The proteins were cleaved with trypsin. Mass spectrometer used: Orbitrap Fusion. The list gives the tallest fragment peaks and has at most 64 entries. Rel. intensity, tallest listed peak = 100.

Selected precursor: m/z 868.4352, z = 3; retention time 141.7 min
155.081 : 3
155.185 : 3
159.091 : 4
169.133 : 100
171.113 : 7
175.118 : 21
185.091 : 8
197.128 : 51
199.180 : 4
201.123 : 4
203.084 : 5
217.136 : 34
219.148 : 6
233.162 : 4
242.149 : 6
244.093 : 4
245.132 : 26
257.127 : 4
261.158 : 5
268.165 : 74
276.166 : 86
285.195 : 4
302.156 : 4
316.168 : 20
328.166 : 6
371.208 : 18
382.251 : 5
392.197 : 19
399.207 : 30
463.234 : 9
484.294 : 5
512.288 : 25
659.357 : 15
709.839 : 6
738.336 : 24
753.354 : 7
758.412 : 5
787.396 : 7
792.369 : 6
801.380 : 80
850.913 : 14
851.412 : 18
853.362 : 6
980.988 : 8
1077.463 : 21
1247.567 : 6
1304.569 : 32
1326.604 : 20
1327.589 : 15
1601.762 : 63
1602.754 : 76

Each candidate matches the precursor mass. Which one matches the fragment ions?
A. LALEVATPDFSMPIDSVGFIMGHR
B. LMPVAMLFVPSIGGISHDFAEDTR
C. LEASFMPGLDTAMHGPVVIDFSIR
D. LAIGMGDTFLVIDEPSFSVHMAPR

Option B: LMPVAMLFVPSIGGISHDFAEDTR. Matches among the b and y ions: 1 for A, 13 for B, 1 for C and 2 for D.

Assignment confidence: 0.99
Explained peaks:
169.133	internal PV-CO
171.113	internal VA
175.118	y1
185.091	internal PS
197.128	internal PV
201.123	internal SI
203.084	internal AM
217.136	a2
233.162	internal LF-CO
245.132	b2
261.158	internal LF
268.165	internal PVA
276.166	y2
316.168	internal AML
328.166	internal MPV
392.197	internal MLF
399.207	internal MPVA
463.234	internal AMLF
484.294	a5
512.288	b5
659.357	internal PVAMLF
738.336	y6
792.369	y15-H2O(2+)
801.380	y15(2+)
850.913	y16(2+)
851.412	y16(2+) isotope
853.362	y7
980.988	y18(2+)
1077.463	y9
1247.567	y11
1304.569	y12
1601.762	y15
1602.754	y15 isotope